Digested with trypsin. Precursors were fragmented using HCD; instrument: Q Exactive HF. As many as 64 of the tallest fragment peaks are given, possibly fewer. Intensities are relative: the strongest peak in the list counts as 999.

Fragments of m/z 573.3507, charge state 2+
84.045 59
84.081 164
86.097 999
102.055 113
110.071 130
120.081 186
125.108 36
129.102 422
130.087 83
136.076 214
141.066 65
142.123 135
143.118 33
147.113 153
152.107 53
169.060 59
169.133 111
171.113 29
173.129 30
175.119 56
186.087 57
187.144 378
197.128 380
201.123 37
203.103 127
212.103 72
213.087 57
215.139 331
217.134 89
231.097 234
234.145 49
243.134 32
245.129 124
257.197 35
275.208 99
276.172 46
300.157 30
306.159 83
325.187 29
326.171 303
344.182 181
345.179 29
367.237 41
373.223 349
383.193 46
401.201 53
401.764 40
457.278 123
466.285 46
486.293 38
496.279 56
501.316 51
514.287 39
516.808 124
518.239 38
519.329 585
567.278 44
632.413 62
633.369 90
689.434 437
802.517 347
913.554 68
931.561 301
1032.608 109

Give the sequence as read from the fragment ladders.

The precursor appears at m/z 573.3507 with charge 2+; its neutral mass is 1144.687 Da.

For the y series, read from the C-terminus and start from water plus a proton (19.018):
y1 147.113: +128.095 = K
y2 275.208: +128.095 = K
y4 519.329: +244.121 = a gap (could be F + P, or L/I + M, in either order)
y5 632.413: +113.084 = L/I
y6 689.434: +57.021 = G
y7 802.517: +113.083 = L/I
y8 931.561: +129.044 = E
y9 1032.608: +101.047 = T
The last y ion falls 113.09 short of MH+, which corresponds to L/I

b ladder from the N-terminus, baseline proton = 1.007:
b2 215.139: +214.132 = a gap (could be L/I + T, in either order)
b3 344.182: +129.043 = E
b5 514.287: +170.105 = a gap (could be A + V, or G + L/I, in either order)

These singly charged ions give only part of the sequence: LTELGL[gap 244.121]KK. L stands for leucine or isoleucine, which have the same mass.

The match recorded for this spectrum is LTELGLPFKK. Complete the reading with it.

The gap of 244.121 is PF, calculated 244.121.
Peptide mass: 1144.686 Da (calculated).

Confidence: very strong, 99%
Marked peaks:
Imm-E-H2O 84.045
Imm-K-NH3 84.081
Imm-L/I 86.097
Imm-E 102.055
Imm-F 120.081
y1-H2O 129.102
y1-NH3 130.087
internal LG-CO 143.118
y1 147.113
internal LG 171.113
a2 187.144
b2-H2O 197.128
internal TE-CO 203.103
internal TE-H2O 213.087
b2 215.139
internal PF-CO 217.134
internal TE 231.097
internal EL 243.134
internal PF 245.129
y2-H2O 257.197
y2 275.208
internal FK 276.172
internal ELG 300.157
b3-H2O 326.171
b3 344.182
internal PFK 373.223
internal TELG 401.201
y7^2 401.764
y8-H2O^2 457.278
y8^2 466.285
a5 486.293
b5-H2O 496.279
y4-H2O 501.316
b5 514.287
y9^2 516.808
y4 519.329
y5 632.413
y6 689.434
y7 802.517
y8-H2O 913.554
y8 931.561
y9 1032.608